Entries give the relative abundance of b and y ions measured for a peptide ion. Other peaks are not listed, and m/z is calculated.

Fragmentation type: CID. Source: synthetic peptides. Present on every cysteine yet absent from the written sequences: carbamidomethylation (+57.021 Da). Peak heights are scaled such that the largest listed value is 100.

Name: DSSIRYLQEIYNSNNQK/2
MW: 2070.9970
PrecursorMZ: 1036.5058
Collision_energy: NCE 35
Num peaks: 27
389.214 3 y(3)
503.257 4 y(4)
555.265 1 y(9) 2+
559.283 7 b(5)
590.289 9 y(5)
704.332 14 y(6)
722.347 6 b(6)
835.431 18 b(7)
867.396 30 y(7)
891.960 2 y(14) 2+
899.424 2 b(15) 2+
935.476 8 y(15) 2+
963.489 31 b(8)
978.992 100 y(16) 2+
980.480 19 y(8)
1092.532 48 b(9)
1109.522 9 y(9)
1205.616 57 b(10)
1237.581 5 y(10)
1350.665 6 y(11)
1368.679 36 b(11)
1482.722 21 b(12)
1513.728 4 y(12)
1569.754 7 b(13)
1683.797 8 b(14)
1797.840 6 b(15)
1925.899 2 b(16)

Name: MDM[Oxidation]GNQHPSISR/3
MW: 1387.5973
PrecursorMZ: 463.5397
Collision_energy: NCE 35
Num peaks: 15
247.075 9 b(2)
262.151 1 y(2)
280.164 11 y(5) 2+
348.693 3 y(6) 2+
375.235 3 y(3)
394.110 6 b(3)
412.722 2 y(7) 2+
415.650 9 b(7) 2+
498.254 27 y(9) 2+
559.320 22 y(5)
571.772 45 y(10) 2+
629.286 100 y(11) 2+
693.233 2 b(6)
696.379 2 y(6)
830.292 3 b(7)

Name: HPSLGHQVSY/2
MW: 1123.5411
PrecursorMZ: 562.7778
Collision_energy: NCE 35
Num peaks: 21
182.081 10 y(1)
235.119 28 b(2)
269.113 11 y(2)
315.161 1 b(6) 2+
368.182 4 y(3)
379.191 35 b(7) 2+
428.725 68 b(8) 2+
435.235 2 b(4)
472.241 100 b(9) 2+
492.257 2 b(5)
494.248 45 y(9) 2+
496.240 6 y(4)
629.315 12 b(6)
633.299 2 y(5)
690.321 3 y(6)
757.374 12 b(7)
803.405 2 y(7)
856.442 9 b(8)
890.437 23 y(8)
943.474 3 b(9)
987.489 10 y(9)

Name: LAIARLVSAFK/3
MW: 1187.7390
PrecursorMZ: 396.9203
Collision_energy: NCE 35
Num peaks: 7
185.128 13 b(2)
298.213 1 b(3)
369.250 3 b(4)
446.274 15 y(8) 2+
452.250 4 y(4)
502.816 100 y(9) 2+
538.335 38 y(10) 2+

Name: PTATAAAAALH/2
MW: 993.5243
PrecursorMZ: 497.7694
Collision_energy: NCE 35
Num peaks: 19
199.108 22 b(2)
270.145 2 b(3)
277.158 1 y(6) 2+
312.677 1 y(7) 2+
340.198 11 y(3)
371.193 19 b(4)
398.719 9 y(9) 2+
411.235 30 y(4)
442.230 23 b(5)
449.243 4 y(10) 2+
482.272 52 y(5)
513.267 13 b(6)
553.309 67 y(6)
584.304 14 b(7)
624.346 70 y(7)
655.341 12 b(8)
725.394 2 y(8)
796.431 100 y(9)
897.479 19 y(10)

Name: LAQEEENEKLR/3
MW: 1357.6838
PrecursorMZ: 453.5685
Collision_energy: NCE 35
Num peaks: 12
185.128 21 b(2)
288.203 2 y(2)
313.187 6 b(3)
330.195 3 y(5) 2+
394.717 6 y(6) 2+
416.298 6 y(3)
442.230 4 b(4)
459.238 3 y(7) 2+
523.759 31 y(8) 2+
571.272 3 b(5)
587.789 100 y(9) 2+
623.307 58 y(10) 2+

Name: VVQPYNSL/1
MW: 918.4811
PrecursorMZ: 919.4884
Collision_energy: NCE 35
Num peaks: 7
327.203 1 b(3)
333.177 1 y(3)
587.319 3 b(5)
593.293 100 y(5)
701.362 10 b(6)
721.352 20 y(6)
788.394 13 b(7)

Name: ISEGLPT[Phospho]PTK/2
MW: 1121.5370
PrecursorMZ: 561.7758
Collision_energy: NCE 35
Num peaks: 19
201.123 11 b(2)
312.144 13 y(5) 2+
330.166 4 b(3)
345.213 6 y(3)
368.686 12 y(6) 2+
387.187 14 b(4)
461.718 9 y(8) 2+
500.271 33 b(5)
505.234 16 y(9) 2+
526.227 12 y(4)
597.324 3 b(6)
623.280 100 y(5)
736.364 8 y(6)
778.338 2 b(7)
793.386 31 y(7)
875.391 2 b(8)
922.428 23 y(8)
976.439 2 b(9)
1009.460 15 y(9)